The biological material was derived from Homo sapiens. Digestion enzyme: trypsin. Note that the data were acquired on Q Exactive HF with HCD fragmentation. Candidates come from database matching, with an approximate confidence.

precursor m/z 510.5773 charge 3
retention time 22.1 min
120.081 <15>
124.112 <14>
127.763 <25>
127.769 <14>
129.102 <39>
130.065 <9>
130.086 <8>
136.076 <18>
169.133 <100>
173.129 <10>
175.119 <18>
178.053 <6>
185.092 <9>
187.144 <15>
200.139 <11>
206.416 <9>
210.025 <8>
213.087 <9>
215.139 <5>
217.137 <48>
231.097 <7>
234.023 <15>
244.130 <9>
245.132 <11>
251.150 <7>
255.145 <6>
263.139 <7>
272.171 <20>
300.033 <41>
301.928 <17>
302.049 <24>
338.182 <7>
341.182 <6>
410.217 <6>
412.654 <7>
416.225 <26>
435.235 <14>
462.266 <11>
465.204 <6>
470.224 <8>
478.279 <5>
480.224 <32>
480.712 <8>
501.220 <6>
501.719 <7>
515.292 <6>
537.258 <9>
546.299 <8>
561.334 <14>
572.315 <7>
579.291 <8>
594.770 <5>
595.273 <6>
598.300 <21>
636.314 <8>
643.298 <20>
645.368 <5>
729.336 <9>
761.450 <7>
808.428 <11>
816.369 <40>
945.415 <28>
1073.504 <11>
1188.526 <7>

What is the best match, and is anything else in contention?
LMPDKESMYYPR
Estimated confidence: very high, 99%
Competing matches: n/a

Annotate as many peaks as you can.
136.076 imm. Y, 175.119 y1, 217.137 a2, 245.132 b2, 255.145 y2-NH3, 272.171 y2, 341.182 internal PDK, 435.235 y3, 470.224 internal PDKE, 537.258 y8(2+), 594.770 y9(2+), 595.273 y9(2+) isotope, 598.300 y4, 643.298 y10(2+), 729.336 y5, 816.369 y6, 945.415 y7, 1073.504 y8, 1188.526 y9
Likely co-fragmented peptide: NLLHVTDTGVGM[+15.9949]TR [z=3] - 478.279 b4, 480.224 y4, 579.291 y5, 636.314 y6